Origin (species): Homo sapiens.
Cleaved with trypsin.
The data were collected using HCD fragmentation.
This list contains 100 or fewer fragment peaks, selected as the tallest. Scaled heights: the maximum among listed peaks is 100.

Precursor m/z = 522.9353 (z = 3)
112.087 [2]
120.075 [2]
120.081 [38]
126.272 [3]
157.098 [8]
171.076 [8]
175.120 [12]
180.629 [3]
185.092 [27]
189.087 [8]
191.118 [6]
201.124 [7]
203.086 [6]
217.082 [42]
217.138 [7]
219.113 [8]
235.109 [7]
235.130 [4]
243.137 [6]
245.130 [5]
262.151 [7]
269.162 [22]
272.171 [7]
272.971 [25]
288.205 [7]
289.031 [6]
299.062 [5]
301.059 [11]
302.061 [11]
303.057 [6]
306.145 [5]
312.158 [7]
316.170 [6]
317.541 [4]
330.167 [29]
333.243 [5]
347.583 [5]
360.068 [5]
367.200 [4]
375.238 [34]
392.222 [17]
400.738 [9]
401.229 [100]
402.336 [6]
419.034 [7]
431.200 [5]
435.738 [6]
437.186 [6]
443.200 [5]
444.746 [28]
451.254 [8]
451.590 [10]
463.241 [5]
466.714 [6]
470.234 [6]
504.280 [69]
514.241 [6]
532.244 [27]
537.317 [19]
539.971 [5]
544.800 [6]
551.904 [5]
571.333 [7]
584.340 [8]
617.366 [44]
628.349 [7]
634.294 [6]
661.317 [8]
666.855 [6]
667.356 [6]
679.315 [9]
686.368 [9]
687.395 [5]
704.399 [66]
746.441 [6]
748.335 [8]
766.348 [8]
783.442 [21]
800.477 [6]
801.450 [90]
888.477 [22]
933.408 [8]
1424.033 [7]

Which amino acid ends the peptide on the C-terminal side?
R = arginine.

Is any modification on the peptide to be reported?
Modified: yes (deamidation on Q11).

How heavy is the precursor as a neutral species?
1565.784 Da. Working: subtract the proton mass 1.00728 from the m/z, then multiply by 3.

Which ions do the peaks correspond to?
175.12,y1+ +R
262.15,y2+ +S
375.24,y3+ +L
504.28,y4+ +Q[Deamidated]
617.37,y5+ +L
704.40,y6+ +S
801.45,y7+ +P
401.23,y7++
888.48,y8+ +S
444.75,y8++
217.08,b2+ +TD
330.17,b3+ +L
532.24,b5+ +MA
679.32,b6+ +F
766.35,b7+ +S
783.44,y7-H2O+
392.22,y7-H2O++
435.74,y8-H2O++
666.86,y12-H2O++
312.16,b3-H2O+
443.20,b4-H2O+
514.24,b5-H2O+
748.34,b7-H2O+
189.09,a2+
157.10,int(SP-CO)
185.09,int(SP)
191.12,int(AF-CO)
201.12,int(SL)
203.09,int(MA)
219.11,int(AF)
235.11,int(FS)
243.14,int(LQ[Deamidated])
306.15,int(AFS)
316.17,int(LMA)
431.20,int(DLMA)
437.19,int(MAFS)
463.24,int(LMAF)
112.09,imm(R-NH3)
120.08,imm(F)
667.36,y12-H2O++ iso1

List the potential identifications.
TDLMAFSPSLQ[Deamidated]LSR - secure, 99%

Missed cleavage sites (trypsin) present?
No, none.

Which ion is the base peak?
What appears at m/z 401.229 is y7++, namely the last 7 residues (PSLQLSR), charge 2+.

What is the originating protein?
Protocadherin alpha-12 (PCDHA12, Q9UN75), residues 767 to 780.